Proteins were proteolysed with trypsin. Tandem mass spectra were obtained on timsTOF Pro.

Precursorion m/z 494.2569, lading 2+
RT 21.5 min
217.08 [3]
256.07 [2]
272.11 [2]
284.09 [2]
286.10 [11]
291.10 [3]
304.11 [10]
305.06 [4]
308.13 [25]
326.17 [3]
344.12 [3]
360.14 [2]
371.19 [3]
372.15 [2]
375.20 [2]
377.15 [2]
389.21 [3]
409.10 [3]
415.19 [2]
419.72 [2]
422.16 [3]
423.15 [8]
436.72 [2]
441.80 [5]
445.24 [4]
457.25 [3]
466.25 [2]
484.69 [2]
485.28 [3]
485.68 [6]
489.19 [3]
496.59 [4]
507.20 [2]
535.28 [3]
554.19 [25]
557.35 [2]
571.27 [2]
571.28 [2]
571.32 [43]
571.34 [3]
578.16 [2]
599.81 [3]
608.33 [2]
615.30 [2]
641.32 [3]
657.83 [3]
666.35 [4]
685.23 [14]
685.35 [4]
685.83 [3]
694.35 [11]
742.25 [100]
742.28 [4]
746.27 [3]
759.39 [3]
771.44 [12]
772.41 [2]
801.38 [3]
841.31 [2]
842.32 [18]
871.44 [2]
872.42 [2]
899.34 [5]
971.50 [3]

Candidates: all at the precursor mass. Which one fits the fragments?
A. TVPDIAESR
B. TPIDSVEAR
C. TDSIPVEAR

TDSIPVEAR, option C. For the b and y ions, the match counts are 0 for A, 1 for B and 5 for C.

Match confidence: 90%
Annotation:
y3+: 375.20
y5+: 571.32
y7+: 771.44
b2+: 217.08
b3+: 304.11
y4-NH3+: 457.25
b3-H2O+: 286.10